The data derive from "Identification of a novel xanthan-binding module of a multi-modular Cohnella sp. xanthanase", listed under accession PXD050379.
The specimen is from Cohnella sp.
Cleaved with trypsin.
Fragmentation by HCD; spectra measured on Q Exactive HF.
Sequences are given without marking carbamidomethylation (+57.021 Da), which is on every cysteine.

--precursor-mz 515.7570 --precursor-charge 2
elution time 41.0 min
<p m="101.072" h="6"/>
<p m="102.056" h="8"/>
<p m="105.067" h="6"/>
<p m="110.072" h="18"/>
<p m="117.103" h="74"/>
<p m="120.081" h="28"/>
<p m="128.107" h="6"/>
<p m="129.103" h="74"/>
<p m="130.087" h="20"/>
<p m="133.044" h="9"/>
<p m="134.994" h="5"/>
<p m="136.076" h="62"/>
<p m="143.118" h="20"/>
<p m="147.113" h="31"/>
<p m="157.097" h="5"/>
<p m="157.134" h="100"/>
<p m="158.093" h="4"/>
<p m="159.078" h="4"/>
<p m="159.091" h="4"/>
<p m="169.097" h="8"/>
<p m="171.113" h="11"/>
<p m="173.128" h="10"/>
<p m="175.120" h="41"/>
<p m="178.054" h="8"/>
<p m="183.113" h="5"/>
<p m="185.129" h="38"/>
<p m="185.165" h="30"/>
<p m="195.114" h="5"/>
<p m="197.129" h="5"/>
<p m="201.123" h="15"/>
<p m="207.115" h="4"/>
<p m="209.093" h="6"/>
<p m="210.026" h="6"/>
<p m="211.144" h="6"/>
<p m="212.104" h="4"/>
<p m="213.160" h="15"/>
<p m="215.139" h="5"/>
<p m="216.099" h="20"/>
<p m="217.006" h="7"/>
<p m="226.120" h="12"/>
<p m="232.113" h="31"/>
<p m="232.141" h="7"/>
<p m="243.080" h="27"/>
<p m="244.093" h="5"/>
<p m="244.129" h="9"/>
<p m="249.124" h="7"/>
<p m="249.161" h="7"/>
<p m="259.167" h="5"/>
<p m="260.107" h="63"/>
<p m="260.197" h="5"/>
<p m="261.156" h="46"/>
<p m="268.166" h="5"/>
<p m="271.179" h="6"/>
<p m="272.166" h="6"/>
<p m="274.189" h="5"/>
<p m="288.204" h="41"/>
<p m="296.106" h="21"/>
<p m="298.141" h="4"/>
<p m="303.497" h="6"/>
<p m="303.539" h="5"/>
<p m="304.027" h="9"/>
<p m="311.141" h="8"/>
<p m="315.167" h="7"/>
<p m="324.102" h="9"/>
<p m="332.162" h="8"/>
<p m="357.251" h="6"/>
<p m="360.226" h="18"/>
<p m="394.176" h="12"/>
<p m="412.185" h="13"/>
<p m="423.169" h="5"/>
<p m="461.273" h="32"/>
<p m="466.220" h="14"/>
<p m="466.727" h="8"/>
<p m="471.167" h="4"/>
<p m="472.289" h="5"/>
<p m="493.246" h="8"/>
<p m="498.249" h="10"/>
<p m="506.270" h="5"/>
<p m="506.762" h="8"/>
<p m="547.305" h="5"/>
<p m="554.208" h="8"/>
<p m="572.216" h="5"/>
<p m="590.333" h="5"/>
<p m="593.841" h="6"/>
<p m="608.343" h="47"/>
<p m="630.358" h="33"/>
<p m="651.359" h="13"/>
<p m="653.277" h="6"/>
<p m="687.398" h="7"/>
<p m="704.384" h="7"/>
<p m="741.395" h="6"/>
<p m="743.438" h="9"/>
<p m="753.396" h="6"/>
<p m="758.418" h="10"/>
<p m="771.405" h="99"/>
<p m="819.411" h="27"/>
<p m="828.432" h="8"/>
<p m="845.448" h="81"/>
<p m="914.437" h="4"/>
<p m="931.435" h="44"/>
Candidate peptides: {"VCYFTVNK": 0.99}
Modified residues: only the fixed ones
Formula: C47H71N11O13S
Calculated monoisotopic mass: 1029.4954 Da
Matched intensity: 41%
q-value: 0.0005
Measured neutral mass: 1029.499 Da
Order taken from the database: none
Fragment matches:
y1 +K 147.113
y2 +N 261.156
y3 +V 360.226
y4 +T 461.273
y5 +F 608.343
y6 +Y 771.405
y7 +C 931.435
y7++ 466.220
b2 +VC 260.107
b3 +Y 423.169
y1-H2O 129.103
y1-NH3 130.087
y2-NH3 244.129
y5-H2O 590.333
y6-H2O 753.396
b5-H2O 653.277
a2 232.113
int TVN 315.167
int YFT-H2O 394.176
int YFT 412.185
int CYF 471.167
int CYFT 572.216
imm(F) 120.081
imm(C(cam)) 133.044
imm(Y) 136.076